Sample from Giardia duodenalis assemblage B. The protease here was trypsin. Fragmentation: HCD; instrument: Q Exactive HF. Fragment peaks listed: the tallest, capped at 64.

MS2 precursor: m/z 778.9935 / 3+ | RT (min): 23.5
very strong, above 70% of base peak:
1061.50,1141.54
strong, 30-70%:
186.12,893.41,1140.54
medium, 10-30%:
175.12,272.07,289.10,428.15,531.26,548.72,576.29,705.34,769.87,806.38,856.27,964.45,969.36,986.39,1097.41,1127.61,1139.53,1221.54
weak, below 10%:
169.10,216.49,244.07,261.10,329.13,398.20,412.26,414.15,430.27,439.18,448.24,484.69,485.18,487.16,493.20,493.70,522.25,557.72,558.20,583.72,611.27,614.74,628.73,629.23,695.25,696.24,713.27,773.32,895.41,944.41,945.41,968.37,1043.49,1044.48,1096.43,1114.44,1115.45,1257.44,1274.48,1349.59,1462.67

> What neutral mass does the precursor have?
A neutral mass of 2333.959 Da follows from (m/z − 1.00728) × 3.

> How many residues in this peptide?
Residue count: 19.

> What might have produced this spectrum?
1. QC(cam)TDAHC(cam)LQC(cam)PASTEQC(cam)IR	near certain, 99%

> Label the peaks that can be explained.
{"PA internal": 169.10, "y1": 175.12, "a2": 261.10, "b2-NH3": 272.07, "b2": 289.10, "C(cam)PA internal": 329.13, "b7-H2O^2": 428.15, "y3": 448.24, "b8-H2O^2": 484.69, "b8-NH3^2": 485.18, "b4-H2O": 487.16, "y9-H2O^2": 522.25, "y9^2": 531.26, "b9-H2O^2": 548.72, "b9^2": 557.72, "b5-H2O": 558.20, "y4": 576.29, "y10^2": 611.27, "b10-H2O^2": 628.73, "b10-NH3^2": 629.23, "b6-H2O": 695.25, "b6-NH3": 696.24, "y5": 705.34, "b6": 713.27, "precursor-NH3^3": 773.32, "y6": 806.38, "b7-NH3": 856.27, "y7": 893.41, "y8": 964.45, "b8-H2O": 968.37, "b8-NH3": 969.36, "b8": 986.39, "y9-H2O": 1043.49, "y9-NH3": 1044.48, "y9": 1061.50, "b9-H2O": 1096.43, "b9-NH3": 1097.41, "b9": 1114.44, "y10": 1221.54, "b10-NH3": 1257.44, "b10": 1274.48, "y11": 1349.59, "y12": 1462.67}

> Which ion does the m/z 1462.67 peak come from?
Ion: y12. m/z: 1462.67. Corresponds to the last 12 residues (LQCPASTEQCIR), charge 1+.

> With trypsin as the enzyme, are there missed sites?
The peptide contains none.

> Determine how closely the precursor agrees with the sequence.
Theoretical m/z = 778.9943, thus error = -1.0 ppm.

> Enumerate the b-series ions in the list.
b2, b6, b8, b9 and b10.